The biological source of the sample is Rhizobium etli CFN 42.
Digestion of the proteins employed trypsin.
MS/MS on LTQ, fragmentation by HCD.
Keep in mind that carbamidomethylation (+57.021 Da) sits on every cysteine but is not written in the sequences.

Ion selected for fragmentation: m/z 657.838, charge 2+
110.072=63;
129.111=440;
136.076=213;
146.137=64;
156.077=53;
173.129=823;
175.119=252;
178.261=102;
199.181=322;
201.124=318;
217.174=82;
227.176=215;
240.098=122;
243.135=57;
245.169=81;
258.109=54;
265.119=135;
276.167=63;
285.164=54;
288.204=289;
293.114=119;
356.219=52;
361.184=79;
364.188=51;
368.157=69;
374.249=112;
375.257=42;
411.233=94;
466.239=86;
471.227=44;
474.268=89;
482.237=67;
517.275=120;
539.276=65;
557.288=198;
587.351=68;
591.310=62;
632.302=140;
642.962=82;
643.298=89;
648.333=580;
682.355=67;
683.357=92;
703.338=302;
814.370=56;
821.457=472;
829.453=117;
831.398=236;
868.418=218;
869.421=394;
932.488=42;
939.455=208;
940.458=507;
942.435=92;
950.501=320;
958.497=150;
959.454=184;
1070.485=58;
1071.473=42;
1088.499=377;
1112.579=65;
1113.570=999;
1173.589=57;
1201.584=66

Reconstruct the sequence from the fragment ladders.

The precursor ion (m/z 657.838, charge 2+) has a neutral mass of 1313.661 Da.

Reading the y ions from the C-terminus, with water plus a proton (19.018) as the start:
y1 175.119: +156.101 = R
y2 288.204: +113.085 = L/I
y4 517.275: +229.071 = a gap, perhaps D + N
y5 632.302: +115.027 = D
y6 703.338: +71.036 = A
y7 831.398: +128.060 = Q
y8 959.454: +128.056 = Q
y9 1088.499: +129.045 = E
y10 1201.584: +113.085 = L/I
How far from the last y ion to MH+? 113.08 = L/I

Reading from the N-terminal end, the b series starts at a proton (1.007):
b2 227.176: +226.169 = possibly L/I + L/I
b3 356.219: +129.043 = E

From these steps alone: LLEQQAD{229.071}LR. Leu and Ile weigh the same, so both are written L.

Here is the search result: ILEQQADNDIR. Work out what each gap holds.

- ND: calculated 229.070, observed 229.071
Whole peptide: calculated 1313.658 Da, measured 1313.661.

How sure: confident
Identified fragments: y9 1088.499; a2 199.181; y6 703.338; y2 288.204; y1 175.119; y7 831.398; b2 227.176; y8 959.454; y5 632.302; y4 517.275; y8-NH3 942.435; y10 1201.584; y9-H2O 1070.485; y7-NH3 814.370; b3 356.219; y8-H2O(2+) 471.227; y9-NH3 1071.473